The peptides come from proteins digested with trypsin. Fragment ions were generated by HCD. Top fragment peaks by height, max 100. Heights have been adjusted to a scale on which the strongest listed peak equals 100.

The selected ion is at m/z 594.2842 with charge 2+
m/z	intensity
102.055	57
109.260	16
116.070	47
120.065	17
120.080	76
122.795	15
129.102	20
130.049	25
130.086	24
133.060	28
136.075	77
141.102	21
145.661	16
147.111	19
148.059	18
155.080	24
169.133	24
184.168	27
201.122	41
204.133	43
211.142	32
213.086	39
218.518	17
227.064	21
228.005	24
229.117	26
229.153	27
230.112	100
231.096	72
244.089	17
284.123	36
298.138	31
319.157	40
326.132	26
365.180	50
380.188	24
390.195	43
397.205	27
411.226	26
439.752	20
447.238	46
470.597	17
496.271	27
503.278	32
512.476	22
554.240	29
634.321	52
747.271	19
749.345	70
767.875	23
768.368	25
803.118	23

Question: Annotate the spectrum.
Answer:
147.11  y1+ +K
204.13  y2+ +G
319.16  y3+ +D
390.20  y4+ +A
503.28  y5+ +I
634.32  y6+ +M
749.35  y7+ +D
227.06  b2+ +[-17.0265]-QD
326.13  b3+ +V
554.24  b5+ +LD
129.10  y1-H2O+
130.09  y1-NH3+
298.14  a3+
244.09  internal ADG

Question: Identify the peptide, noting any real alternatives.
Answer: [-17.0265]-QDVLDMIADGK, 0.99

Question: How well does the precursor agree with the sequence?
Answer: The calculated m/z is 594.2843, so the error is -0.1 ppm.

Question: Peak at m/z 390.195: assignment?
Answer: m/z 390.195 is identified as y4+, representing the last 4 residues (ADGK), charge 1+.